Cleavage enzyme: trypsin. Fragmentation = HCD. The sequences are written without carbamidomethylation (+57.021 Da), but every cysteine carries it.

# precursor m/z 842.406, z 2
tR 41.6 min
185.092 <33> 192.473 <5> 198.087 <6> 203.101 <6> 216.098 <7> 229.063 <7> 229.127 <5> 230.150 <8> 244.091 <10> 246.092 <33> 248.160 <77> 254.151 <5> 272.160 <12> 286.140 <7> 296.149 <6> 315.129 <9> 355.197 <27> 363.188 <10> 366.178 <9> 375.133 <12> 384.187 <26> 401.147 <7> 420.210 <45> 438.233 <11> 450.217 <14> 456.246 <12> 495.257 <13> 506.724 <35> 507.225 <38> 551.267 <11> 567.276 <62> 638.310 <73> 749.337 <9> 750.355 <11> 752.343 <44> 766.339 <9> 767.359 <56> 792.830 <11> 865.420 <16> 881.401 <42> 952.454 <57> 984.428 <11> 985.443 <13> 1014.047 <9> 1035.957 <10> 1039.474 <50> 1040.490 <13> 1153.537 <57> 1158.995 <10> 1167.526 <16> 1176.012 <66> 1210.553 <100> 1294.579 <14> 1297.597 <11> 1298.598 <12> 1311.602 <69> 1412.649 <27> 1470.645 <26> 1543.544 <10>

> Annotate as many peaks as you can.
{"y2": 248.160, "y3": 363.188, "y4": 450.217, "y5": 551.267, "y7": 752.343, "y8": 865.420, "y9": 952.454, "y11": 1153.537, "y12": 1210.553, "y13": 1311.602, "y14": 1412.649, "b3": 272.160, "y2-H2O": 230.150, "y13-NH3": 1294.579, "b3-H2O": 254.151, "b4-H2O": 355.197, "b5-H2O": 456.246, "int TT-H2O": 185.092, "int TT": 203.101}

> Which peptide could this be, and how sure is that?
GLTTTGNSSLNSTSN(deam)TK
Confidence in the match: very strong, 99%
Also possible: none

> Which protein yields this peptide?
Zinc finger RNA-binding protein (ZFR, Q96KR1), residues 468 to 484.

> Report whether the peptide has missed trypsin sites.
None.